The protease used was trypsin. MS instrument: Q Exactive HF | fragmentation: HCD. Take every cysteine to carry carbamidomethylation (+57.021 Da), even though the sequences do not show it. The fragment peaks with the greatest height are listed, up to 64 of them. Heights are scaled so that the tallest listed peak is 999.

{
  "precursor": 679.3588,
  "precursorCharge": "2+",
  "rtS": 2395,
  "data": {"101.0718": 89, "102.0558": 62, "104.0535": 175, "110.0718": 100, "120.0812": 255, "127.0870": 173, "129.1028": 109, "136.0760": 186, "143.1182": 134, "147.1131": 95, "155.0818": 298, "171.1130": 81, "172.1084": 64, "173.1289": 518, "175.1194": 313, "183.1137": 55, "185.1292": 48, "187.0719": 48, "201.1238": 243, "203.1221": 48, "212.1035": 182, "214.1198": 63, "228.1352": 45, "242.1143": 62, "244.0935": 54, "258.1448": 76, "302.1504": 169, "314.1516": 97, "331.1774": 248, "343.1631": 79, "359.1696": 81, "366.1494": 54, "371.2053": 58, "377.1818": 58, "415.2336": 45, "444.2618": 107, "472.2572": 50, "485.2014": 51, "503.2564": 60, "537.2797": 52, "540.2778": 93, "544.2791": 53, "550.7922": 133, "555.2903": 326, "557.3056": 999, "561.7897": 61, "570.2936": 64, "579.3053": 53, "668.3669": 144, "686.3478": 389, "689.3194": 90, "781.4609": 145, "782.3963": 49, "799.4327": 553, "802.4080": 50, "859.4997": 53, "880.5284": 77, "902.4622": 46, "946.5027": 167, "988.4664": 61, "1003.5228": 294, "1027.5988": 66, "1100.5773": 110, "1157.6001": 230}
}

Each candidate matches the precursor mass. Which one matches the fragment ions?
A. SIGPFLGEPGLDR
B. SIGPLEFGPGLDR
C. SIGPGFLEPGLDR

C
Matching b and y ions: 10 for A, 9 for B and 12 for C.

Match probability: 99%
Identified fragments:
mz,ion
102.0558,imm. E
120.0812,imm. F
127.0870,GP-28 internal
143.1182,IG-28 internal
155.0818,GP internal
171.1130,IG internal
173.1289,a2
175.1194,y1
183.1137,b2-18
201.1238,b2
212.1035,GPG internal
258.1448,b3
302.1504,PGF internal
359.1696,GPGF internal
415.2336,PGFL internal
540.2778,y5-17
544.2791,PGFLE internal
550.7922,y10(2+)
557.3056,y5
570.2936,y11-18(2+)
579.3053,y11(2+)
686.3478,y6
799.4327,y7
946.5027,y8
1003.5228,y9
1100.5773,y10
1157.6001,y11